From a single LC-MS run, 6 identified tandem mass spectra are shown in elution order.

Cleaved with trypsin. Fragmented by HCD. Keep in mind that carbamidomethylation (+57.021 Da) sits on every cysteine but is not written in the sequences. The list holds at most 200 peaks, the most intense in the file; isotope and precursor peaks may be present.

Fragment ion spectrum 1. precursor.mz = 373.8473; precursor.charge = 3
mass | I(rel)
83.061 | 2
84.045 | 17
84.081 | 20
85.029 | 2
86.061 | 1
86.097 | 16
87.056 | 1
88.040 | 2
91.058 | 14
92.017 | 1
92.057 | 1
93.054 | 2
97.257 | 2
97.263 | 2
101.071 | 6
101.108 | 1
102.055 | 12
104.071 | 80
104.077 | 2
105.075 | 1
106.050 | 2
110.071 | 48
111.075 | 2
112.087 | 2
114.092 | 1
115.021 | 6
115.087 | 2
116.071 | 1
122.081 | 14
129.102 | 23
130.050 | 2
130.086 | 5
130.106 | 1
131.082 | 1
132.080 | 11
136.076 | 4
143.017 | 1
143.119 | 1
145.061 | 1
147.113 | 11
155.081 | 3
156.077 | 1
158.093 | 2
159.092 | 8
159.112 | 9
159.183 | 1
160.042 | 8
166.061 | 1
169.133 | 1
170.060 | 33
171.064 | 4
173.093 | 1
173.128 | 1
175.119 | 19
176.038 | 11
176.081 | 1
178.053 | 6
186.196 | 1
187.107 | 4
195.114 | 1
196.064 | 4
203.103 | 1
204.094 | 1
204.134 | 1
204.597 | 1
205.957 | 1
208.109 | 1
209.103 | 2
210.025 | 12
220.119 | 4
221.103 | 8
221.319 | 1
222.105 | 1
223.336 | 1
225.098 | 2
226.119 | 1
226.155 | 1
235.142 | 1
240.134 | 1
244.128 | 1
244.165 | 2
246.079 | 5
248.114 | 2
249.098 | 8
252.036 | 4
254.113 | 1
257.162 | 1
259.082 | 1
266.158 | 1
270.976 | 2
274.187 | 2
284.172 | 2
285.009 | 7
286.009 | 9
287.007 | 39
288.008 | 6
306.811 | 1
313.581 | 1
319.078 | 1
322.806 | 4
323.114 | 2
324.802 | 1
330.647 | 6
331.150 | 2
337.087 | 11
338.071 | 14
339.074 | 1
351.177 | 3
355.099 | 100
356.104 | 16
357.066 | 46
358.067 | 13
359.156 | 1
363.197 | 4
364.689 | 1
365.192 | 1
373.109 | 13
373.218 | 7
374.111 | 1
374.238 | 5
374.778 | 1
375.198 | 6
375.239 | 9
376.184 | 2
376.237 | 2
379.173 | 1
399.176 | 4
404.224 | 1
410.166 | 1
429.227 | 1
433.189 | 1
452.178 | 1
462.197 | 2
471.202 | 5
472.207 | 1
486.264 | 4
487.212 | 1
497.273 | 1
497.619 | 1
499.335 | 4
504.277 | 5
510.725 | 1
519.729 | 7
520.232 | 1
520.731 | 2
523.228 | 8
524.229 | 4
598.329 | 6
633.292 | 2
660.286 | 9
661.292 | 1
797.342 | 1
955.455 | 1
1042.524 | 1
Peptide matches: {"KDDQEETVR": "90%"}
Matched peaks:
ion	m/z
K-NH3 immonium	84.081
y1	175.119
E-H2O immonium	84.045
E immonium	102.055
Q immonium	101.071
y4	504.277
y4-H2O	486.264
D immonium	88.040
y8 3+	331.150
R-NH3 immonium	112.087
y2	274.187
y1-NH3	158.093
b2	244.128
y2-NH3	257.162
b3	359.156
b2-H2O	226.119
b4	487.212
a1	101.108

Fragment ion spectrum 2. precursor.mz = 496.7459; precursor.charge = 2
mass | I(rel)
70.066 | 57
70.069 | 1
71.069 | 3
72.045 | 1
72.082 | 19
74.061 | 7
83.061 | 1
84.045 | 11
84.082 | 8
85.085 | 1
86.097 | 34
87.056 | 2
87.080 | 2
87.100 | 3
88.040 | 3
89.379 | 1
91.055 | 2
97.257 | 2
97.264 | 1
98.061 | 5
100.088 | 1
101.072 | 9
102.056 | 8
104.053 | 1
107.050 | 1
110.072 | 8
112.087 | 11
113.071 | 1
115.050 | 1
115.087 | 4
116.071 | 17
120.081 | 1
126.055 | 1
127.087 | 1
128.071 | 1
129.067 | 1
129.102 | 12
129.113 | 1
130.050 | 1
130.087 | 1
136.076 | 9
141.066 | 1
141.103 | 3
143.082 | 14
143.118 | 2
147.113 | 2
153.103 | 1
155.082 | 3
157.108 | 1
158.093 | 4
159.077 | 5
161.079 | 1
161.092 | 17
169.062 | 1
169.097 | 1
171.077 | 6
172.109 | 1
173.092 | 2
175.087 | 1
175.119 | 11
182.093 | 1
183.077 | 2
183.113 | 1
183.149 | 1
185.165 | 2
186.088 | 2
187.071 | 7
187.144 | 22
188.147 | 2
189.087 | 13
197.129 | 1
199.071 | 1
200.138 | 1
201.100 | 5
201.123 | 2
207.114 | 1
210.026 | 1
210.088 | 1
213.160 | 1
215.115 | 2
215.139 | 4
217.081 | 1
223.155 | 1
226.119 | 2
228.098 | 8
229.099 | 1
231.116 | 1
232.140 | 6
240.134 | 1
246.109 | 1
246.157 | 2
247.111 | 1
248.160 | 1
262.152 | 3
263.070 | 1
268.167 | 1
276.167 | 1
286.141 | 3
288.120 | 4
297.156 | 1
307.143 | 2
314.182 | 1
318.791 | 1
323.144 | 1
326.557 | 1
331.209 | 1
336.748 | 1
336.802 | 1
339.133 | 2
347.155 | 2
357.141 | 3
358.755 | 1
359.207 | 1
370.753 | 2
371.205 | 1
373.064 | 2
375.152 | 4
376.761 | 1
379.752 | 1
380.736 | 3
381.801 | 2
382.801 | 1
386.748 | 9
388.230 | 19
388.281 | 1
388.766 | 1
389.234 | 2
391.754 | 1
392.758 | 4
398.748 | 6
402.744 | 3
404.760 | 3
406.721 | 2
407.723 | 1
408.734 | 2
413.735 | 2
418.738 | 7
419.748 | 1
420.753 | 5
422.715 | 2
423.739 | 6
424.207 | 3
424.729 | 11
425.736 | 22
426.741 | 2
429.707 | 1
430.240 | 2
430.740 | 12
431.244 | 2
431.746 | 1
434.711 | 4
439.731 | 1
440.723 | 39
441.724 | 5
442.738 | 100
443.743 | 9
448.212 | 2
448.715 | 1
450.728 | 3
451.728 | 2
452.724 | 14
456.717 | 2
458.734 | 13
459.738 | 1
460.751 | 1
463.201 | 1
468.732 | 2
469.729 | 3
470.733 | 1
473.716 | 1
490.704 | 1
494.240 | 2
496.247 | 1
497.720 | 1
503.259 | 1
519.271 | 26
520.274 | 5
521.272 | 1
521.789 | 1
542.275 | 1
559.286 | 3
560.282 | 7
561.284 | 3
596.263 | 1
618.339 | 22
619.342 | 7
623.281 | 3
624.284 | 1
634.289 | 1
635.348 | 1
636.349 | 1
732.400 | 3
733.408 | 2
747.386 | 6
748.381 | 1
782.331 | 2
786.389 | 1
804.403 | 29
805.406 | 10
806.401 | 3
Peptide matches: {"STGEVMGVGR": "99%"}
Matched peaks:
ion	m/z
y8	804.403
y5	519.271
y6	618.339
y4	388.230
V immonium	72.082
a2	161.092
b2	189.087
y1	175.119
R-NH3 immonium	112.087
E-H2O immonium	84.045
y8 isotope	805.406
E immonium	102.056
b3-H2O	228.098
y6 isotope	619.342
T immonium	74.061
y2	232.140
y7	747.386
b2-H2O	171.077
y5 isotope	520.274
b4	375.152
y1-NH3	158.093
internal TGE	288.120
internal GEV	286.141
b4-H2O	357.141
a4	347.155
y4 isotope	389.234
y2-NH3	215.115
y3	331.209
b3	246.109
M immonium	104.053
y3-NH3	314.182
y4-NH3	371.205
R immonium	129.113
y8-H2O	786.389
b3-H2O isotope	229.099
y1-H2O	157.108

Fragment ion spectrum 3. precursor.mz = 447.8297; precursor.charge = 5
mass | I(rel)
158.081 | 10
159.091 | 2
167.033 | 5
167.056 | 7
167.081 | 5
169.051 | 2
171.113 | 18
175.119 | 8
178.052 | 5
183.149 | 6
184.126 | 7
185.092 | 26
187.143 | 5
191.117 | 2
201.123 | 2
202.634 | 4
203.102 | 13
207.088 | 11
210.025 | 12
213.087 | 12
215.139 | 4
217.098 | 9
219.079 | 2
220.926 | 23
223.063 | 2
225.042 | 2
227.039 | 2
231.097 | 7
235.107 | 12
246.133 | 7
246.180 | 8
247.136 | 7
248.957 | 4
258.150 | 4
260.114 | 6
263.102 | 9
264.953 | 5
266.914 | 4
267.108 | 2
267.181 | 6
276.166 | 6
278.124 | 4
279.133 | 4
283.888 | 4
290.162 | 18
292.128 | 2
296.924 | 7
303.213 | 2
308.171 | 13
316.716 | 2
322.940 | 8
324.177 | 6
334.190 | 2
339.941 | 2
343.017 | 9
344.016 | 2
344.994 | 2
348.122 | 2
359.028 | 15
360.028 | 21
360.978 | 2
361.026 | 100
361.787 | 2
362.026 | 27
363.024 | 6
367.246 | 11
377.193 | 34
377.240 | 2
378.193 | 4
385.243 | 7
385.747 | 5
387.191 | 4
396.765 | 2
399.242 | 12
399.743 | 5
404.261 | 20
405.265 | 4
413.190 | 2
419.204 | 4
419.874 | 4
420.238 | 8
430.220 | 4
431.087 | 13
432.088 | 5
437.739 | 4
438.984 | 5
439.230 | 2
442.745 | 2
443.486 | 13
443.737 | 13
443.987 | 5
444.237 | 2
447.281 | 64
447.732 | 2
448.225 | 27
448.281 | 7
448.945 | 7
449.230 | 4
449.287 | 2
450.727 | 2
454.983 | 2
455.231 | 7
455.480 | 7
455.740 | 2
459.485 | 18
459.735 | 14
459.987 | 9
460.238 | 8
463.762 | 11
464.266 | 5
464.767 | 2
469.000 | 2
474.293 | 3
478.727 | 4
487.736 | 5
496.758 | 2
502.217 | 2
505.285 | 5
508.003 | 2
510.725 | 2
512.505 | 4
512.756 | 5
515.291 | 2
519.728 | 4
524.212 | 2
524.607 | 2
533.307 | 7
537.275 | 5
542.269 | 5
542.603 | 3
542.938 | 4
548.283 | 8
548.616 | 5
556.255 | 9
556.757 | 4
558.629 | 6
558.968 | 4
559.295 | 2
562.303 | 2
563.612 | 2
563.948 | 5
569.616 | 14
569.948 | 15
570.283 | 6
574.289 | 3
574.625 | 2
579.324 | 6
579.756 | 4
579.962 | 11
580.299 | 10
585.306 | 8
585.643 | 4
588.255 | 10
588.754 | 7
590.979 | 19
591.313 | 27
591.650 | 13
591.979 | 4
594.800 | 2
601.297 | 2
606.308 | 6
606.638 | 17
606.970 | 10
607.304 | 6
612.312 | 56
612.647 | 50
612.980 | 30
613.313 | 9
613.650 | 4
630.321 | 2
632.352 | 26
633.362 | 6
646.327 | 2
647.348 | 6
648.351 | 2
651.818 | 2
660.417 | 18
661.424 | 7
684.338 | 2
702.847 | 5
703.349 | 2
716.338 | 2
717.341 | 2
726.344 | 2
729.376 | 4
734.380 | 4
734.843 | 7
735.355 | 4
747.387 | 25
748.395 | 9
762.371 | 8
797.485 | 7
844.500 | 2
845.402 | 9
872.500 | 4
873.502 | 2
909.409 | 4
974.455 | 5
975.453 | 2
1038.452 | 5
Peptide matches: {"GLETPLRPPVHEM[Oxidation]DNETRK": "99%"}
Matched peaks:
ion	m/z
y15 3+	612.312
y15 3+ isotope	612.647
y15 3+ 2nd isotope	612.980
y3	404.261
b2	171.113
y14 3+	579.962
y9 2+	588.255
y14 3+ isotope	580.299
y15 3+ 3rd isotope	613.313
y6	762.371
y9 2+ isotope	588.754
y4	533.307
y12 2+	734.843
y5 2+	324.177
y5	647.348
y12-CH4SO 2+	702.847
y13 3+	542.269
y8-CH4SO	974.455
y8	1038.452
y3 2+	202.634
y7	909.409
y3 isotope	405.265
y8 2+	519.728
y4-H2O 2+	258.150
y13 3+ 2nd isotope	542.938
y13 3+ isotope	542.603
y12-CH4SO 2+ isotope	703.349
y8-CH4SO isotope	975.453
y4-H2O	515.291
y8-H2O 2+	510.725
y2	303.213
y12-NH3 2+	726.344
y5-NH3	630.321
y5 isotope	648.351

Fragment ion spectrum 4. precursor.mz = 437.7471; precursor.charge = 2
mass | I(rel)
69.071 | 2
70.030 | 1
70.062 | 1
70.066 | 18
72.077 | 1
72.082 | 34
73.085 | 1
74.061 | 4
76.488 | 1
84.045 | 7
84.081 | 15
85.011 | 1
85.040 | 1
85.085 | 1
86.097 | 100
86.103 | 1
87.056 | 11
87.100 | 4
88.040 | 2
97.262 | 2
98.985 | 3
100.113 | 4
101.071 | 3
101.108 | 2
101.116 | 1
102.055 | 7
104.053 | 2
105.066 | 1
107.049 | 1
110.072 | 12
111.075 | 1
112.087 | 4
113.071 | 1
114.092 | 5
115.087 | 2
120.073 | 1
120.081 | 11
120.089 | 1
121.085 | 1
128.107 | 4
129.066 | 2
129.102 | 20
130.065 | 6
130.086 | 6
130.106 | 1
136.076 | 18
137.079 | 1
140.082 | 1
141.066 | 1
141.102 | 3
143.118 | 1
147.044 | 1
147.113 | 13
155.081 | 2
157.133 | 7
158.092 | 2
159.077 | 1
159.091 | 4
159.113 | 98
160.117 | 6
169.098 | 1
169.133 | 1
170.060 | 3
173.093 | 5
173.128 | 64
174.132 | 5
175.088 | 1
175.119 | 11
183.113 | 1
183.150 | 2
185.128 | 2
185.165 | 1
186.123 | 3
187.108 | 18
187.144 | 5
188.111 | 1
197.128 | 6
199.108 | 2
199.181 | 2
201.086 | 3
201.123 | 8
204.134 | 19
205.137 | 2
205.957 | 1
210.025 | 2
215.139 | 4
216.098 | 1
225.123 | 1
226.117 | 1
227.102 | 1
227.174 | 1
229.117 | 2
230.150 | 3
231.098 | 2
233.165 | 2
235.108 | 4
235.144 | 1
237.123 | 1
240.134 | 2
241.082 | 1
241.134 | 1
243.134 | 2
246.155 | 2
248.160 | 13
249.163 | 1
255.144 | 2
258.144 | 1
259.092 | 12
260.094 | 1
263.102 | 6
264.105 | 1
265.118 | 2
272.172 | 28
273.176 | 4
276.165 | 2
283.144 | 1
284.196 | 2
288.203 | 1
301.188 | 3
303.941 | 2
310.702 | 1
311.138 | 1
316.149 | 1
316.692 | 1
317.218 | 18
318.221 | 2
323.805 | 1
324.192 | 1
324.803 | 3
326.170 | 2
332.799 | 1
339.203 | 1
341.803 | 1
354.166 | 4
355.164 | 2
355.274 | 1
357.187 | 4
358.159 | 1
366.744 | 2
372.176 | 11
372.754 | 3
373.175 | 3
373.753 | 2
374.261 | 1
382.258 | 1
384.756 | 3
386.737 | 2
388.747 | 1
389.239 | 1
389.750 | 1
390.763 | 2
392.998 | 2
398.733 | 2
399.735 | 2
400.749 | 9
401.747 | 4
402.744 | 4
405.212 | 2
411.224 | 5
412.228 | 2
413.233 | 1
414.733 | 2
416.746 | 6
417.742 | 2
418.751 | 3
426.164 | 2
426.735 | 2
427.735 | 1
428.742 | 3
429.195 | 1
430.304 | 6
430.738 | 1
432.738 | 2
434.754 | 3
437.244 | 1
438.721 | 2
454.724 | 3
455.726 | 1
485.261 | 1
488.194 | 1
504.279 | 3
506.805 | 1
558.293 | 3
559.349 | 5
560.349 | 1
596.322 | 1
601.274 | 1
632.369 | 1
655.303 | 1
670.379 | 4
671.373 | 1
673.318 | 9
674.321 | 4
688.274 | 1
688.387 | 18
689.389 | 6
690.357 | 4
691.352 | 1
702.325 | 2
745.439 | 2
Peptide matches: {"SVEEILGK": "99%"}
Matched peaks:
ion	m/z
L/I immonium	86.097
a2	159.113
V immonium	72.082
y1-H2O	129.102
y2	204.134
y3	317.218
y6	688.387
b2	187.108
K-NH3 immonium	84.081
y1	147.113
internal EE	259.092
internal EEI	372.176
internal VE-CO	201.123
E-H2O immonium	84.045
E immonium	102.055
a2 isotope	160.117
y1-NH3	130.086
y6 isotope	689.389
y4	430.304
y5	559.349
L/I immonium isotope	87.100
internal EEI-H2O	354.166
y6-H2O	670.379
internal EI-CO	215.139
y2-H2O	186.123
precursor-H2O 2+	428.742
internal EI	243.134
internal VE	229.117
y3 isotope	318.221
K immonium	101.108
internal IL-CO	199.181
internal ILG	284.196
y2 isotope	205.137
internal EE-CO	231.098
internal EI-H2O	225.123
internal EE-H2O	241.082
y5 isotope	560.349
internal IL	227.174
K-NH3 immonium isotope	85.085
b3	316.149
y1-H2O isotope	130.106
b2 isotope	188.111
b2-H2O	169.098
internal EE isotope	260.094
internal VEE	358.159
internal EEIL	485.261
V immonium isotope	73.085

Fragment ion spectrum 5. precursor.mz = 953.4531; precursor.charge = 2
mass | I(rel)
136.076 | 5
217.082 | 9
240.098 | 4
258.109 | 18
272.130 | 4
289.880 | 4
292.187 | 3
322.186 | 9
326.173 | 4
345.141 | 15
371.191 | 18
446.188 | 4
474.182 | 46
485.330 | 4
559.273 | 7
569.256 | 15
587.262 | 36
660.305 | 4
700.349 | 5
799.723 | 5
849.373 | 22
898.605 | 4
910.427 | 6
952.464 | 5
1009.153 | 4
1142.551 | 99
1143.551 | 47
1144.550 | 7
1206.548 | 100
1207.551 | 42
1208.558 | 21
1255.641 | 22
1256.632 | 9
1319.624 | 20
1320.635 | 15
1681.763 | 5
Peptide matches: {"SEQELIPIM[Oxidation]PTEEMSR": "90%"}
Matched peaks:
ion	m/z
y10	1206.548
y10-CH4SO	1142.551
y10-CH4SO isotope	1143.551
b4	474.182
y10 isotope	1207.551
b5	587.262
b11	1255.641
y7	849.373
y10 2nd isotope	1208.558
y11	1319.624
internal EQ	258.109
internal QEL	371.191
y11 isotope	1320.635
b5-H2O	569.256
b3	345.141
b2	217.082
y10-CH4SO 2nd isotope	1144.550
a5	559.273
b6	700.349
a4	446.188
internal EQ-H2O	240.098

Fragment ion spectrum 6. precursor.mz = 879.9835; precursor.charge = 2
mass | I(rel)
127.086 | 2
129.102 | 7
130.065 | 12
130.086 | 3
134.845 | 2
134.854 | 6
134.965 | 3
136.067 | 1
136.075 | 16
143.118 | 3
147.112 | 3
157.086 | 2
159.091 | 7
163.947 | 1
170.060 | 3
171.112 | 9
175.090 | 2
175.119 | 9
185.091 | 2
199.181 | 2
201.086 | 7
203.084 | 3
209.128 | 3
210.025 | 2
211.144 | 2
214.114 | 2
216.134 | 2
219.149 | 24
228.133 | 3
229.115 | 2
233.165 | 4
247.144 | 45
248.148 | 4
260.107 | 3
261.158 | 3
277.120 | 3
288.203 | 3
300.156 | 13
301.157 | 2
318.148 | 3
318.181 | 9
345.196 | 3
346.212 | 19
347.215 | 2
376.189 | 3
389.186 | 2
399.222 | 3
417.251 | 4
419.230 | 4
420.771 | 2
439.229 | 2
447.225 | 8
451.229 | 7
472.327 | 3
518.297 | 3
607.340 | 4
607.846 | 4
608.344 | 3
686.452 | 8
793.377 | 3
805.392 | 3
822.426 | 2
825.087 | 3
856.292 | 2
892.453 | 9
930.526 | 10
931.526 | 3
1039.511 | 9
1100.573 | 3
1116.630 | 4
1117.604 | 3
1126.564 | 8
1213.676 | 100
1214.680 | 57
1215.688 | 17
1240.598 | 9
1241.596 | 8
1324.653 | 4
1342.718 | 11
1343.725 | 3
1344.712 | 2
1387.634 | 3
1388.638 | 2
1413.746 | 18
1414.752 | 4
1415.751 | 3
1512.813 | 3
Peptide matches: {"VFVAEPSVEDTIAILR": "99%"}
Matched peaks:
ion	m/z
y11	1213.676
y11 isotope	1214.680
b2	247.144
a2	219.149
b3	346.212
y13	1413.746
y11 2nd isotope	1215.688
internal VAE	300.156
y12	1342.718
y8	930.526
internal VA	171.112
y1	175.119
internal FVA	318.181
y6	686.452
internal FVAE	447.225
internal AE	201.086
y11 2+	607.340
y10	1116.630
y13 isotope	1414.752
b4	417.251
y11 2+ isotope	607.846
b2 isotope	248.148
y4	472.327
y12 isotope	1343.725
internal VA-CO	143.118
y14	1512.813
y11 2+ 2nd isotope	608.344
y8 isotope	931.526
y2	288.203
y13 2nd isotope	1415.751
b3 isotope	347.215
internal PS	185.091
internal VAE isotope	301.157